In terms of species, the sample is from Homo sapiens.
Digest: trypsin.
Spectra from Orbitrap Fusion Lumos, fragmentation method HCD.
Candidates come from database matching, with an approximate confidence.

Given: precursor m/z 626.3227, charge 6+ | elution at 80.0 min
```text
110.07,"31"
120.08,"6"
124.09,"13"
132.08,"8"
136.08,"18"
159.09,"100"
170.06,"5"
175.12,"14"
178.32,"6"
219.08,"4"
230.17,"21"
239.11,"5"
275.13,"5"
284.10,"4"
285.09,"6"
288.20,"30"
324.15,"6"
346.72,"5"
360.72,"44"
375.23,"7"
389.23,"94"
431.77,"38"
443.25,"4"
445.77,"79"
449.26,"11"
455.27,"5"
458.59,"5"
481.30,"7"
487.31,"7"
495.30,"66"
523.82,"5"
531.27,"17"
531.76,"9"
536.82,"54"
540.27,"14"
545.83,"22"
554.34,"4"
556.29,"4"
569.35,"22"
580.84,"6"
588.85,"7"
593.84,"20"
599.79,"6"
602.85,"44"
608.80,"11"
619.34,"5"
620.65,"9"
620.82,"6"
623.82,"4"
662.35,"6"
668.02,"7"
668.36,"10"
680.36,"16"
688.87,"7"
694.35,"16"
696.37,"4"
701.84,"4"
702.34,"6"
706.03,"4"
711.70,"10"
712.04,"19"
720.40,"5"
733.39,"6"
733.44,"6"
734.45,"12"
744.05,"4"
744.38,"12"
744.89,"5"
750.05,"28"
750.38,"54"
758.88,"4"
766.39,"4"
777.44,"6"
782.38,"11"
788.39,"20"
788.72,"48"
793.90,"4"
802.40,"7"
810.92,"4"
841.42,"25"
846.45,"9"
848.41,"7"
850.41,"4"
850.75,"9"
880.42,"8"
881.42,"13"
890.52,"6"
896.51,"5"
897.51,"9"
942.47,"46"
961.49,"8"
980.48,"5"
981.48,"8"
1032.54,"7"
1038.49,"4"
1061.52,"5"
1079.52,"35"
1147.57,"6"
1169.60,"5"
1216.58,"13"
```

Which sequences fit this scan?
  [+229.1629]-PIEHGIITNWDDMEK[+229.1629]IWHHTFYNELR (prob. 99%)

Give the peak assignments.
159.09 [immonium W], 495.30 [b7(2+)], 750.38 [y15(3+) M+1], 536.82 [b8-18(2+)], 788.72 [y16(3+) M+1], 942.47 [y7], 602.85 [b9(2+)], 1079.52 [y8], 110.07 [immonium H], 288.20 [y2], 750.05 [y15(3+)], 841.42 [y6], 569.35 [b3], 545.83 [b8(2+)], 230.17 [intact tag], 593.84 [b9-18(2+)], 788.39 [y16(3+)], 712.04 [y14(3+) M+1], 136.08 [immonium Y], 694.35 [y5], 540.27 [y8(2+)], 175.12 [y1], 1216.58 [y9], 608.80 [y9(2+)], 668.36 [y13(3+) M+1], 711.70 [y14(3+)], 846.45 [b17(3+)], 850.75 [y17(3+) M+1], 802.40 [b12-17(2+)], 487.31 [internal-EK[+229.1629]], 668.02 [y13(3+)], 120.08 [immonium F], 599.79 [y9-18(2+)], 324.15 [internal-WH], 702.34 [y10(2+) M+1], 744.89 [b11-17(2+)], 1061.52 [y8-18], 239.11 [internal-HT], 275.13 [internal-HH], 850.41 [y17(3+)], 810.92 [b12(2+)], 701.84 [y10(2+)]

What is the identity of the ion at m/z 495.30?
Peak at m/z 495.30, assigned b7(2+): the first 7 residues (PIEHGII), charge 2+.